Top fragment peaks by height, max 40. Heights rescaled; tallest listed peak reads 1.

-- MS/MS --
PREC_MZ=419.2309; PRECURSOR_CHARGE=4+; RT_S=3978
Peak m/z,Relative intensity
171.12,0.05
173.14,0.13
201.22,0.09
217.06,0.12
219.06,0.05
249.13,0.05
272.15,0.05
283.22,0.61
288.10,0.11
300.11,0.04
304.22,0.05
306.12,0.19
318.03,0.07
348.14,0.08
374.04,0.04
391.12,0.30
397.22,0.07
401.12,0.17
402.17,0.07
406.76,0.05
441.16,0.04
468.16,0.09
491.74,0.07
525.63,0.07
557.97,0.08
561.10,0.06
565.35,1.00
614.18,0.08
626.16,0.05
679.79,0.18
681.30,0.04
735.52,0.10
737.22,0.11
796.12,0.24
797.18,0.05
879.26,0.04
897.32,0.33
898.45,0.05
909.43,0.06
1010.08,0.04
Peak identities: 397.22 (y3 +HIK), 468.16 (y4 +A), 565.35 (y5 +P), 283.22 (y5^2), 735.52 (y7 +GI), 557.97 (y10^2 +HEI), 614.18 (y11^2 +L), 679.79 (y12^2 +M), 737.22 (y13^2 +D), 201.22 (b2 +VT), 173.14 (a2), 288.10 (a3)
First choice: VTDMLHEIGIPAHIK
Probability: 99%
PTMs: none
Calculated monoisotopic mass: 1672.8971 Da
Precursor mass error: -1.5 ppm
Cleavages seen: 8 of 14

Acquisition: enzyme=trypsin. Note that the data were acquired on Orbitrap Fusion Lumos with HCD fragmentation. The fragment scans are low resolution (about ±0.5 m/z).